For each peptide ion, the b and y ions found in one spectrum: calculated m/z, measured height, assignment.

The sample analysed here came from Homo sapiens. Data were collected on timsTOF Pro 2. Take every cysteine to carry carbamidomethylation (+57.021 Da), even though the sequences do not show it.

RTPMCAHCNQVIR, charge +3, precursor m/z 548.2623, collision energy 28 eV
427.692(719) [b7++]
463.735(728) [y7++]
486.249(347) [b4]
499.253(745) [y8++]
507.707(999) [b8++]
629.373(593) [y5]
693.315(364) [y11++]
717.317(415) [b6]
734.834(364) [b12++]
789.404(559) [y6]
854.376(542) [b7]
926.463(220) [y7]
997.500(356) [y8]

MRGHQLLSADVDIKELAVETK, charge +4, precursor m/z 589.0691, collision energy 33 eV
248.160(452) [y2]
288.149(306) [b2]
345.170(216) [b3]
362.190(572) [b6++]
377.203(432) [y3]
395.221(367) [y7++]
418.732(171) [b7++]
462.248(557) [b8++]
476.271(261) [y4]
482.229(999) [b4]
497.766(281) [b9++]
515.811(502) [y9++]
547.309(321) [y5]
555.280(336) [b10++]
604.814(391) [b11++]
610.288(377) [b5]
622.858(578) [y11++]
660.393(562) [y6]
662.327(482) [b12++]
680.372(547) [y12++]
715.891(467) [y13++]
723.372(271) [b6]
759.406(477) [y14++]
789.435(427) [y7]
815.949(291) [y15++]
836.456(356) [b7]
903.980(276) [b16++]
917.530(321) [y8]
1030.614(231) [y9]
1109.552(457) [b10]
1145.641(356) [y10]
1323.647(236) [b12]
1359.737(216) [y12]

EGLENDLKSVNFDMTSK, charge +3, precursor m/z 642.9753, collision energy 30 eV
421.689(649) [y7++]
429.198(229) [b4]
466.233(573) [y4]
543.241(414) [b5]
578.787(955) [y10++]
581.260(528) [y5]
635.329(477) [y11++]
692.842(286) [y12++]
728.328(694) [y6]
749.864(999) [y13++]
796.867(388) [b14++]
814.385(484) [y14++]
842.371(598) [y7]
847.391(592) [b15++]
870.927(445) [y15++]
899.438(796) [y16++]
899.447(414) [b8]
941.440(305) [y8]
986.479(382) [b9]
1028.472(573) [y9]
1156.567(159) [y10]

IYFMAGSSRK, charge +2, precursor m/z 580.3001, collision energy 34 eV
277.155(249) [b2]
390.246(185) [y3]
424.223(183) [b3]
477.278(75) [y4]
534.299(255) [y5]
555.264(16) [b4]
605.337(540) [y6]
736.377(709) [y7]
883.445(999) [y8]
1013.487(14) [b9]
1046.509(151) [y9]